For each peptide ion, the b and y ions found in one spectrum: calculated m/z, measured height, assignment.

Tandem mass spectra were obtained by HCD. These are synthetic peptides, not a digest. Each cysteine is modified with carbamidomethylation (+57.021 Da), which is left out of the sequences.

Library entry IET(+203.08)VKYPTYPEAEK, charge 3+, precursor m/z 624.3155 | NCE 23
147.113	9	y1
243.134	48	b2
276.155	3	y2
287.148	8	y5++
347.193	9	y3
368.679	2	y6++
467.729	7	y8++
549.261	3	y9++
573.288	49	y5
613.309	16	y10++
662.843	18	y11++
736.351	13	y6
814.906	4	y12++
837.399	4	y7
879.428	7	y13++
934.452	100	y8
1097.515	72	y9
1225.610	22	y10

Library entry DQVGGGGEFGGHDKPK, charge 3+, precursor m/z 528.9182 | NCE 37
147.113	6	y1
244.093	100	b2
244.166	41	y2
341.188	1	y6++
343.161	4	b3
369.698	3	y7++
372.261	15	y3
443.233	12	y8++
487.287	7	y4
507.754	2	y9++
536.265	8	y10++
564.775	12	y11++
593.286	15	y12++
621.797	45	y13++
624.346	5	y5
671.331	11	y14++
681.368	7	y6
700.290	2	b8
738.389	27	y7
885.458	22	y8
1014.500	3	y9
1071.522	2	y10
1128.543	1	y11
1185.565	2	y12
1242.586	3	y13

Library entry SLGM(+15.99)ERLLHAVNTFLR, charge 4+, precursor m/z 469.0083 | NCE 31
175.119	9	y1
201.123	20	b2
288.203	7	y2
435.271	9	y3
447.270	3	y11+++
479.267	12	y8++
527.279	5	b9++
536.319	15	y4
539.296	4	y13+++
558.303	100	y14+++
562.798	4	b10++
595.998	13	y15+++
650.362	60	y5
734.923	2	y12++
749.430	38	y6
820.468	37	y7
916.492	3	b8
957.526	3	y8

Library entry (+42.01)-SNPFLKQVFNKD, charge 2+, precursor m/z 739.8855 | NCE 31
244.093	10	b2
262.140	61	y2
341.146	56	b3
376.183	41	y3
429.229	3	b7++
439.740	2	y7++
478.764	2	b8++
488.214	71	b4
496.282	1	y8++
523.251	33	y4
569.816	3	y9++
601.298	29	b5
618.343	100	y10++
622.320	15	y5
675.364	15	y11++
729.393	6	b6
750.378	18	y6
857.452	21	b7
878.473	35	y7
956.520	29	b8
991.557	22	y8
1103.588	9	b9
1138.625	12	y9
1217.631	8	b10
1235.678	22	y10

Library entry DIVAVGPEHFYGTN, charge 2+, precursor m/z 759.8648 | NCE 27
133.061	25	y1
229.118	59	b2
234.108	9	y2
291.130	8	y3
328.187	79	b3
399.224	100	b4
454.193	3	y4
482.712	1	y8++
498.292	15	b5
511.222	5	y9++
555.314	6	b6
560.757	7	y10++
596.275	3	y11++
601.262	2	y5
645.809	4	y12++
738.321	9	y6
918.468	2	b9
964.416	22	y8
1021.437	68	y9
1065.536	3	b10
1120.506	21	y10
1191.543	20	y11
1228.600	8	b11
1285.621	3	b12
1290.611	4	y12

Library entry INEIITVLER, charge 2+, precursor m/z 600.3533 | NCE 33
175.119	13	y1
228.134	39	b2
304.162	4	y2
357.177	63	b3
417.246	9	y3
470.261	12	b4
516.314	11	y4
543.811	2	y9++
583.345	4	b5
617.362	60	y5
730.446	100	y6
843.530	52	y7
972.572	50	y8
1086.615	20	y9

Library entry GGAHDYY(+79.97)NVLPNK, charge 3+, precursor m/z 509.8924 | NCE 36
147.113	14	y1
261.156	28	y2
323.146	7	b4
358.208	100	y3
422.637	8	b7++
438.173	17	b5
471.293	39	y4
479.658	9	b8++
570.361	2	y5
601.237	41	b6
684.404	2	y6
844.266	32	b7
958.309	38	b8
1057.377	14	b9

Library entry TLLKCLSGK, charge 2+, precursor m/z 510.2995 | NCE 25
147.113	7	y1
204.134	12	y2
215.139	70	b2
291.166	9	y3
328.223	10	b3
346.692	3	y6++
403.234	69	y7++
404.250	3	y4
456.318	1	b4
459.776	21	y8++
564.281	29	y5
616.349	3	b5
692.376	48	y6
729.433	6	b6
805.460	100	y7
816.465	7	b7
873.486	4	b8
918.544	2	y8

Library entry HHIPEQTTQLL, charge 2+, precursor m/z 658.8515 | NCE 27
132.102	12	y1
245.186	38	y2
275.125	13	b2
371.685	12	b6++
373.245	7	y3
388.209	47	b3
422.209	14	b7++
536.762	100	b9++
593.304	56	b10++
614.305	7	b5
742.363	20	b6
843.411	20	b7
929.494	14	y8
944.458	18	b8
1072.517	70	b9
1185.601	11	b10

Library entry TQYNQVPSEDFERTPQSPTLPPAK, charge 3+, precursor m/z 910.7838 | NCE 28
230.114	24	b2
315.203	3	y3
393.177	4	b3
412.255	48	y4
507.220	3	b4
525.340	2	y5
635.278	5	b5
723.440	3	y7
734.347	5	b6
784.925	3	y14++
950.476	3	y17++
999.002	100	y18++
1035.583	2	y10
1048.537	19	y19++
1112.566	4	y20++
1169.587	13	y21++
1251.119	20	y22++

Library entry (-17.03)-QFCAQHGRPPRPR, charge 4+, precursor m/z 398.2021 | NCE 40
175.119	83	y1
259.108	48	b2
263.166	9	y4++
272.172	59	y2
279.172	13	y7+++
311.693	94	y5++
324.858	85	y8+++
367.544	13	y9+++
389.743	4	y6++
391.223	64	y10+++
418.254	66	y7++
419.138	19	b3
428.273	4	y3
444.567	35	y11+++
486.784	100	y8++
525.326	10	y4
550.813	26	y9++
586.331	15	y10++
622.378	55	y5